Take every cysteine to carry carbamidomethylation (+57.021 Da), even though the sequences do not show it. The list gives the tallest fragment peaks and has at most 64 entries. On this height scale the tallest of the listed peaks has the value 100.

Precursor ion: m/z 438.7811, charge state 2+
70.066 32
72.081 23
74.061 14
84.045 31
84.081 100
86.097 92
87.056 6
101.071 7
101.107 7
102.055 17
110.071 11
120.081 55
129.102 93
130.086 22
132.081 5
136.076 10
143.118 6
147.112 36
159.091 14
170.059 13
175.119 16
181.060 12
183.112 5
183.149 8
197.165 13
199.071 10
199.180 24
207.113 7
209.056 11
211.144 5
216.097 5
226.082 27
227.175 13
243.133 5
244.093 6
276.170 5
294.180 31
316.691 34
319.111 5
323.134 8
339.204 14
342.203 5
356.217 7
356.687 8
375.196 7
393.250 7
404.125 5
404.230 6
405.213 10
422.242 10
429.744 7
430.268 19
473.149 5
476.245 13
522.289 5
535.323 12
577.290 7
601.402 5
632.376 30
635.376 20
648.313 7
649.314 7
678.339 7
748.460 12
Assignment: KLLEVFK - confident, 99%
Chemical formula: C43H73N9O10; Calculated monoisotopic mass: 875.5480 Da; Mass error: -0.4 ppm; Precursor neutral mass: 875.548 Da; Residues the ladder does not order: none
Explained peaks: {"K-NH3 immonium": 84.08, "y1-H2O": 129.10, "L/I immonium": 86.10, "F immonium": 120.08, "y1": 147.11, "y2": 294.18, "E-H2O immonium": 84.05, "V immonium": 72.08, "y1-NH3": 130.09, "y5": 635.38, "p-NH3++": 430.27, "E immonium": 102.06, "y6": 748.46, "y3": 393.25, "int. LLE": 356.22, "a1": 101.11, "int. LEV": 342.20, "y4": 522.29, "y2-H2O": 276.17}

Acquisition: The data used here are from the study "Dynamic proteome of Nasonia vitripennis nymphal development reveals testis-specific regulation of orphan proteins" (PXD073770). Source organism: Nasonia vitripennis. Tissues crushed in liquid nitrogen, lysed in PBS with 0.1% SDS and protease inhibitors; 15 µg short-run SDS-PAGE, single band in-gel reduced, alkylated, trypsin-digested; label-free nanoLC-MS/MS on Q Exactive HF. Proteins were digested with trypsin. Recorded on Q Exactive HF.